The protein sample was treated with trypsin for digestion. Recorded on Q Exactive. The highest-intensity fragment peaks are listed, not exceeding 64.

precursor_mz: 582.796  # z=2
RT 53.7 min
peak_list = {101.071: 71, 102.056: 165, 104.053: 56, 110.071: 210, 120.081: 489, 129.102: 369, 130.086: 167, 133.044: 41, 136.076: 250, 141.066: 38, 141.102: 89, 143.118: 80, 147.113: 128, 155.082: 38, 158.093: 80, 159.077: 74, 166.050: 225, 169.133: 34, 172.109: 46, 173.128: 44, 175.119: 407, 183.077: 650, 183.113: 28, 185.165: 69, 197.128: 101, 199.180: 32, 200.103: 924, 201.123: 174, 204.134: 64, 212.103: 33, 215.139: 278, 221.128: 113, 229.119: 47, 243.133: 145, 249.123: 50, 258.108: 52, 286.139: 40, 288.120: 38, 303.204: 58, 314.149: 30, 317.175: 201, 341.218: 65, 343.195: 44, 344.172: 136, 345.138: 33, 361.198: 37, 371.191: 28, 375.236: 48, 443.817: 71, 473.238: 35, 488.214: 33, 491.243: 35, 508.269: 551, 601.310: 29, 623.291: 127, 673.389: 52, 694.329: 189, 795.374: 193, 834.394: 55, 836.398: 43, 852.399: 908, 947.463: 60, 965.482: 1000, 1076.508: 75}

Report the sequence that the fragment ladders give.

The precursor ion (m/z 582.796, charge 2+) has a neutral mass of 1163.577 Da.

y-ion ladder, read starting at the C-terminus, from H2O plus a proton (19.018):
y1 175.119: +156.101 = R
y2 361.198: +186.079 = W
y3 508.269: +147.071 = F
y4 623.291: +115.022 = D
y5 694.329: +71.038 = A
y6 795.374: +101.045 = T
y7 852.399: +57.025 = G
y8 965.482: +113.083 = L/I
From the end of the y ladder to the whole peptide (MH+): 199.10 = maybe A + Q; order not shown

Result: <199.10>LGTADFWR, incomplete where a mass is shown. Leu and Ile weigh the same, so both are written L.

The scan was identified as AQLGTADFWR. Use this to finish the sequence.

AQ accounts for the 199.10 gap (calc. 199.096).
Peptide mass: 1163.572 Da (calculated).

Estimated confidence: 0.99
Peak labels: 175.119 -> y1, 361.198 -> y2, 508.269 -> y3, 623.291 -> y4, 694.329 -> y5, 795.374 -> y6, 852.399 -> y7, 965.482 -> y8, 200.103 -> b2, 158.093 -> y1-NH3, 344.172 -> y2-NH3, 491.243 -> y3-NH3, 834.394 -> y7-H2O, 1076.508 -> y9-NH3, 183.077 -> b2-NH3, 172.109 -> a2, 141.066 -> internal GT-H2O, 159.077 -> internal GT, 288.120 -> internal TAD, 343.195 -> internal LGTA, 345.138 -> internal GTAD, 101.071 -> immonium Q, 120.081 -> immonium F